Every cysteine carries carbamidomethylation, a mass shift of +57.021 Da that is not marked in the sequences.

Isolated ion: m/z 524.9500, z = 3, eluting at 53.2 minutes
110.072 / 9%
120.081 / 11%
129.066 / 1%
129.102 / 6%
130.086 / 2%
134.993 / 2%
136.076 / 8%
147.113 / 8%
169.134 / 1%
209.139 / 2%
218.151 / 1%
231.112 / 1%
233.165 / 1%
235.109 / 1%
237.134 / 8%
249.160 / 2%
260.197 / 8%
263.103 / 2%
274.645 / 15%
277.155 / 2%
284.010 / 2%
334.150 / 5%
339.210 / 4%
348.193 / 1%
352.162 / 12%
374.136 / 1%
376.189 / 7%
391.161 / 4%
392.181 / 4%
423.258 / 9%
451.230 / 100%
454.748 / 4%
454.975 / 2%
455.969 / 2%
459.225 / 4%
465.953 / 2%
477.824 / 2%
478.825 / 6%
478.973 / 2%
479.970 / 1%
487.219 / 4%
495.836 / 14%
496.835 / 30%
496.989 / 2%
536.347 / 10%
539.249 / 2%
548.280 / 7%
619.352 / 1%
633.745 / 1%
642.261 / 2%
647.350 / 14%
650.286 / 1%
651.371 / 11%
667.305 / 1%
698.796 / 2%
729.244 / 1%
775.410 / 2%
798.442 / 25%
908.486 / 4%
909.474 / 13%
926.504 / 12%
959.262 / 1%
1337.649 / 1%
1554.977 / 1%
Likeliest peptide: HVDVPVQFDIYLK
Estimated confidence: confident, 99%
Modifications: none; Monoisotopic mass: 1571.8348 Da; Error: -4.2 ppm; Cleavages seen: 11 of 12; Species: Homo sapiens; Residues the ladder does not order: H1-V2
Annotation:
- imm(H), 110.072
- imm(F), 120.081
- y1-H2O, 129.102
- y1-NH3, 130.086
- imm(Y), 136.076
- y1, 147.113
- a2, 209.139
- int FD-CO, 235.109
- b2, 237.134
- int IY-CO, 249.160
- y2, 260.197
- int FD, 263.103
- b5++, 274.645
- int IY, 277.155
- b3-H2O, 334.150
- b3, 352.162
- int FDI, 376.189
- int QFD, 391.161
- int DIY, 392.181
- y3, 423.258
- b4, 451.230
- y7-H2O++, 454.748
- y4, 536.347
- int FDIY, 539.249
- b5, 548.280
- a6, 619.352
- b6, 647.350
- y5, 651.371
- b7, 775.410
- y6, 798.442
- y7-H2O, 908.486
- y7-NH3, 909.474
- y7, 926.504

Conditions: Sample source (organism): Homo sapiens. MS/MS fragmentation: HCD.